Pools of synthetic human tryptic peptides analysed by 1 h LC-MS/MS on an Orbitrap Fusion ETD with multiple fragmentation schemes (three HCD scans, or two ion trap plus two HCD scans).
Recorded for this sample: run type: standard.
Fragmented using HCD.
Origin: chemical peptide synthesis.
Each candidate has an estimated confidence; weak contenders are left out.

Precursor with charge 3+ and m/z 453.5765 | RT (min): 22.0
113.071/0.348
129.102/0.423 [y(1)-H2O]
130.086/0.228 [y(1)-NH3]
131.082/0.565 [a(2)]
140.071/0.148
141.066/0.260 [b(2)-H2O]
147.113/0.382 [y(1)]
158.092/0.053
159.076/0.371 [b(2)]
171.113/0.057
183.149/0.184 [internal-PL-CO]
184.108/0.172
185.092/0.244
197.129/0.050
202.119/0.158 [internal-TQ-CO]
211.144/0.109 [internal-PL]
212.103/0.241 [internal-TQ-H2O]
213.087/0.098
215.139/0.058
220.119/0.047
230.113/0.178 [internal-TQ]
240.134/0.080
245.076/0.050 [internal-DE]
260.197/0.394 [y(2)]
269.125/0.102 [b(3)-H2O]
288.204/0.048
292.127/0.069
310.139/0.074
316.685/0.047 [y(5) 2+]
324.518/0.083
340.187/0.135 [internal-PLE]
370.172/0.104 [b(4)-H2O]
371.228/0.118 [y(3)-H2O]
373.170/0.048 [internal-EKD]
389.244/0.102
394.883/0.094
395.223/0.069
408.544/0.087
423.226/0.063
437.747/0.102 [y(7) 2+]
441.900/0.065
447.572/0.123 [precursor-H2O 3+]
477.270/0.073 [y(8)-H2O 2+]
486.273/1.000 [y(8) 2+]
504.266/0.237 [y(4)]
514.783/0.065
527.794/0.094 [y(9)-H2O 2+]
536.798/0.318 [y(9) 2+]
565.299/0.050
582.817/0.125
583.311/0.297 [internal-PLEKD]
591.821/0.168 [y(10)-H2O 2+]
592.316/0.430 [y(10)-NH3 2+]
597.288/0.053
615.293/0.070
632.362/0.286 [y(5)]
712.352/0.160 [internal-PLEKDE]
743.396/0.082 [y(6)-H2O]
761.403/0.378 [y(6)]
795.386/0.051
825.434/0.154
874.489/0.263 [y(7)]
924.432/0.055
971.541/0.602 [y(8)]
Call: GTQTPLEKDELK
How sure: very strong, 99%
Modifications: none | Molecular formula: C58H99N15O22 | Matched intensity: 76%